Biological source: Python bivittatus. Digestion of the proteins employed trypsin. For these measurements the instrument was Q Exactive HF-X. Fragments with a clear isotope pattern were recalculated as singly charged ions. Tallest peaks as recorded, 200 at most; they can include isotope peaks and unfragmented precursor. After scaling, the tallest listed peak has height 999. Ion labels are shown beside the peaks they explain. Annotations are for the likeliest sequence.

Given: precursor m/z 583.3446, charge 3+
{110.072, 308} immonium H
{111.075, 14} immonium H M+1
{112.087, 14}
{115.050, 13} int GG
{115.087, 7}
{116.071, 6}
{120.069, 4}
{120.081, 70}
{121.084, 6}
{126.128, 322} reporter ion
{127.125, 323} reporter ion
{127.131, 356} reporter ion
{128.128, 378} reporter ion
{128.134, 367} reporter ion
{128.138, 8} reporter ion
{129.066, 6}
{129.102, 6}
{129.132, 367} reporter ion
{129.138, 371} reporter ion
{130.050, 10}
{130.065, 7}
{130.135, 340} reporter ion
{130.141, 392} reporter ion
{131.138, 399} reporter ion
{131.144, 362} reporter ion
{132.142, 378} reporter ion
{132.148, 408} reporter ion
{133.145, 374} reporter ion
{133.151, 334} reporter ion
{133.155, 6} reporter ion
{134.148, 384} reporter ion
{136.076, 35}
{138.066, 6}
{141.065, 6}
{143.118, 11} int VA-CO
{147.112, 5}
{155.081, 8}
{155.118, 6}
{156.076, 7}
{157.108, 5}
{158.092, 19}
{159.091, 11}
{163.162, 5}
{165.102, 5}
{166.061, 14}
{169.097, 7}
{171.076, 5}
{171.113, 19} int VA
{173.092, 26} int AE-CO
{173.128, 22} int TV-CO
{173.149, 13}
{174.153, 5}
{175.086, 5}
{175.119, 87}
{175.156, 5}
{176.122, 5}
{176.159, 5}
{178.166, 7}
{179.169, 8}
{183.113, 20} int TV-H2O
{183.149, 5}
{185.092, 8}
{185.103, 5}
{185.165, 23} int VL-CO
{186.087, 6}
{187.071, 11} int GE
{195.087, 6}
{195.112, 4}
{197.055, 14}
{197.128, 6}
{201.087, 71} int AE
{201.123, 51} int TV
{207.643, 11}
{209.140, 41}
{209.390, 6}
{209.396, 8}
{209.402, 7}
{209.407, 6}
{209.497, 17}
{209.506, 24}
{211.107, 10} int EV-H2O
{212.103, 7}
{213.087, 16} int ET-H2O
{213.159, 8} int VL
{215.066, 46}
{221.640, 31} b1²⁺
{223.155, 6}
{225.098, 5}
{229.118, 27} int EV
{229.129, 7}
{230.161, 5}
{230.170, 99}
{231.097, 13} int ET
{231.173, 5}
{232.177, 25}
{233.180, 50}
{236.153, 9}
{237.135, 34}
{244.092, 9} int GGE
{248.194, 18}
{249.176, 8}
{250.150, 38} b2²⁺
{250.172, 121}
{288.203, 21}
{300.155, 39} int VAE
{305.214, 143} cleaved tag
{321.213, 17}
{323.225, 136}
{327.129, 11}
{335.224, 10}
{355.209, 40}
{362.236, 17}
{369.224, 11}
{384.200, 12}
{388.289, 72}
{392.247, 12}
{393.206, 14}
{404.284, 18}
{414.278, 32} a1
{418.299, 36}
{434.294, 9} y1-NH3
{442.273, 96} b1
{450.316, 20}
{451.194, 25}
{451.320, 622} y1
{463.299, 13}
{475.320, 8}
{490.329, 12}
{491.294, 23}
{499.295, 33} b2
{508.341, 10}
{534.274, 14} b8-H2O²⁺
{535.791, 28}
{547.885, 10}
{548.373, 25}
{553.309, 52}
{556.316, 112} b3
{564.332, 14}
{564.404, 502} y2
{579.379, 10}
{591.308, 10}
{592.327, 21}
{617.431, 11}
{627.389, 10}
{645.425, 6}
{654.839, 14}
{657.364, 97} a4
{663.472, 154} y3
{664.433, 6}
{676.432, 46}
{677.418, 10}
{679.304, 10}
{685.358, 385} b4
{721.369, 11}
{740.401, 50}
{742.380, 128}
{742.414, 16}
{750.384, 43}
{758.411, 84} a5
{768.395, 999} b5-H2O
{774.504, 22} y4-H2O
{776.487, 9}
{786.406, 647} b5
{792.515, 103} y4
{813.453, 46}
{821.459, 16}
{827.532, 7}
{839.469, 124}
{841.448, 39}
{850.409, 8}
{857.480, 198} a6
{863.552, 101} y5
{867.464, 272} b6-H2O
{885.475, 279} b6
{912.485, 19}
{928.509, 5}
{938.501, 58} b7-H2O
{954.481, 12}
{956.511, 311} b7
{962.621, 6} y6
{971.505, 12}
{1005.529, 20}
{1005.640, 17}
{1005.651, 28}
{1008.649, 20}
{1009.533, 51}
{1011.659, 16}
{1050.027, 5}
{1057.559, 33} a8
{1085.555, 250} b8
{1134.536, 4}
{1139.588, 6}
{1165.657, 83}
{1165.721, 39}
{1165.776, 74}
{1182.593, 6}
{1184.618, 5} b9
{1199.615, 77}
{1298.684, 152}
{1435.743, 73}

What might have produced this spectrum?
[TMTpro]-HGGETVAEVLK[TMTpro] 99%